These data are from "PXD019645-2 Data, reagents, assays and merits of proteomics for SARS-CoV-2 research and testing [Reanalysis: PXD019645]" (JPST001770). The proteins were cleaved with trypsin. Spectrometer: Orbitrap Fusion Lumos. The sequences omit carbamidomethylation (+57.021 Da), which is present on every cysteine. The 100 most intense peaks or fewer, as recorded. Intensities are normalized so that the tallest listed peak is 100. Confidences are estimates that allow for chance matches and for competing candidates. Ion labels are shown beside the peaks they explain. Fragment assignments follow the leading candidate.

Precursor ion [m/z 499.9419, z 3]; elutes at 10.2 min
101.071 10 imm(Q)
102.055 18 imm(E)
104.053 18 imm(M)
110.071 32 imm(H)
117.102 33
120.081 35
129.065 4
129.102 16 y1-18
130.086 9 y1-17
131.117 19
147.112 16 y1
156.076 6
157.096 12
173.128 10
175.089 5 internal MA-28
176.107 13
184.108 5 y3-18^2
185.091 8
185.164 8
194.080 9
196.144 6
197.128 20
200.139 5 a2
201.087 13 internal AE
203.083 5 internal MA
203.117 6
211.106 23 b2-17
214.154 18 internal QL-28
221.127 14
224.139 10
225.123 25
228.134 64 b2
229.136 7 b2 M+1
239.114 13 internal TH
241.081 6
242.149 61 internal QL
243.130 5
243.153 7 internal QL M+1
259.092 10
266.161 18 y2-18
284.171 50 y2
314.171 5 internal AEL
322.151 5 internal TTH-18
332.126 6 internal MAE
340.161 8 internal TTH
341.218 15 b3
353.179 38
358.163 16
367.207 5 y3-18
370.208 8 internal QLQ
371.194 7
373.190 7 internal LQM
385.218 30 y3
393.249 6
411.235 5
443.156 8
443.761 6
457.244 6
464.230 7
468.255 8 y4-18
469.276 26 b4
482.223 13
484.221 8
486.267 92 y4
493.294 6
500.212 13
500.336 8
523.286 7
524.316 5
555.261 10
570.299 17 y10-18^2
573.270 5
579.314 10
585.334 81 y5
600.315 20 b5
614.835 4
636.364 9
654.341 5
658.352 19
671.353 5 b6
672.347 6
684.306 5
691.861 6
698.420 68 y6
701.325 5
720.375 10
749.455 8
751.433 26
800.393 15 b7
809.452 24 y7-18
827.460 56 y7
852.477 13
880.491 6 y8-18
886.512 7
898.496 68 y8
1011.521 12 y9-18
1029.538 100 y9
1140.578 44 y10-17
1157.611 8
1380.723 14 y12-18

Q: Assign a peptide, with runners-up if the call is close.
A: VQLQMAELVTTHK
Certainty: 0.99

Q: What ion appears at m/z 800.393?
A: m/z 800.393 is due to b7, that is, the first 7 residues (VQLQMAE), charge 1+.

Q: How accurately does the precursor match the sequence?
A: By calculation the m/z is 499.9413, which means an error of +1.2 ppm.

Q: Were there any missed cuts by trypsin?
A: None present.